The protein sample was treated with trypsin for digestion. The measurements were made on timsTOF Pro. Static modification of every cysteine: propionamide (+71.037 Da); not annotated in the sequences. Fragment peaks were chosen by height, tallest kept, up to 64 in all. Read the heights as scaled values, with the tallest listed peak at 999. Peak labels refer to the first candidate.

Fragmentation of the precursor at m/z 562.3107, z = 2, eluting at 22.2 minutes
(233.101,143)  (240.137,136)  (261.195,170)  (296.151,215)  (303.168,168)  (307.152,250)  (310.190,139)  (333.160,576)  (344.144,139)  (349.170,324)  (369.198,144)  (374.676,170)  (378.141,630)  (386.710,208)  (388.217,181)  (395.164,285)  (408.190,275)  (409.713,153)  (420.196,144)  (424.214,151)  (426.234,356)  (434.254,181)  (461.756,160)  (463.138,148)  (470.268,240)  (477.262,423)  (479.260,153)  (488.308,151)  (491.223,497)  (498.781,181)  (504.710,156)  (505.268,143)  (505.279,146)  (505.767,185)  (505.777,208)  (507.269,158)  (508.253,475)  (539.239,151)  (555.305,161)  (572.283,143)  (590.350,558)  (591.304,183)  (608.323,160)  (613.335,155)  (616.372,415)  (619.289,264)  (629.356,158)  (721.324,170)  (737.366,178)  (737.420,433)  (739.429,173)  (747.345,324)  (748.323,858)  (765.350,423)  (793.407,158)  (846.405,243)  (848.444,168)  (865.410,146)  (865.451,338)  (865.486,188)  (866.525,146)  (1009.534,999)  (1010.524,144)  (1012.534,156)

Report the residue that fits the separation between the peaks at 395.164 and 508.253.
A gap of 113.089 fits leucine or isoleucine (L/I), residue mass 113.084.

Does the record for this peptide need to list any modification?
No, none to report.

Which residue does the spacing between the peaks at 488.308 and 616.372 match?
Taking the difference yields 128.064, in agreement with glutamine (Q), residue mass 128.059.

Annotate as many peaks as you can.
{"y(4)": 488.308, "y(5)": 616.372, "y(7)": 866.525, "b(3)": 395.164, "b(4)": 508.253, "b(6)": 765.350, "b(3)-NH3": 378.141, "b(4)-NH3": 491.223, "b(5)-NH3": 619.289, "b(6)-H2O": 747.345, "b(6)-NH3": 748.323, "b(7)-H2O": 846.405}

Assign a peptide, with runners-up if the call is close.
{"QEHIQEVLK": 0.98}

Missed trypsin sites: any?
No, none.